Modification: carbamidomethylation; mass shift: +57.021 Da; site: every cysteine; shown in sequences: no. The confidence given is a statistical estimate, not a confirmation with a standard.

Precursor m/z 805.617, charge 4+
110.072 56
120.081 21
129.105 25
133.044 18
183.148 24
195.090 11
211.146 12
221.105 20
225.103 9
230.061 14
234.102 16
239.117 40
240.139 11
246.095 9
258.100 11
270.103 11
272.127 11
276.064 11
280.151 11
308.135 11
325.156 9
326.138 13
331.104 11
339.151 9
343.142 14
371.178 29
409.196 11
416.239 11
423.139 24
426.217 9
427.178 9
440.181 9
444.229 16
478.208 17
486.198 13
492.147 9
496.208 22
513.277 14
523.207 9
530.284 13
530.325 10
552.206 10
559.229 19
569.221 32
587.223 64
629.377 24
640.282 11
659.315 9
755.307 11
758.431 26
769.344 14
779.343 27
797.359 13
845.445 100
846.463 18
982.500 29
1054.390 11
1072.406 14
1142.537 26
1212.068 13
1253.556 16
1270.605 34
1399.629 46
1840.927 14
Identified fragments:
m/z 629.377: y5
m/z 845.445: y7
m/z 982.500: y8
m/z 1142.537: y9
m/z 1270.605: y10
m/z 1399.629: y11
m/z 1840.927: y15
m/z 1212.068: y19 2+
m/z 239.117: b2
m/z 587.223: b5
m/z 797.359: b7
m/z 1072.406: b9
m/z 513.277: y4-NH3
m/z 1253.556: y10-NH3
m/z 221.105: b2-H2O
m/z 308.135: b3-H2O
m/z 569.221: b5-H2O
m/z 779.343: b7-H2O
m/z 1054.390: b9-H2O
m/z 559.229: a5
m/z 276.064: internal CD
m/z 486.198: internal PLCD
m/z 110.072: immonium H
m/z 120.081: immonium F
m/z 133.044: immonium C(cam)
Possible peptides:
  HTSTCPLCDFCSLKLEQCHSEVNLQR [fairly confident, 90%]
Mods: only the fixed ones
Monoisotopic mass: 3218.4366 Da
Intensity explained: 57%
Order not shown by the fragments: H1-T2, S3-C5, P6-L7, C8-D9, F10-C11, S12-L15, S20-E21, V22-R26

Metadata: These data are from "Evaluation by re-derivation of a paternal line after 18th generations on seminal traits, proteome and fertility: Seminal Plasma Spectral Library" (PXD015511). The sample under study is from Oryctolagus cuniculus. Sample details: strain: paternal line R; material: seminal plasma; extract: 1D SDS-PAGE gel slices, in-gel trypsin digest. The proteins were cleaved with trypsin. Acquisition was done on TripleTOF 5600.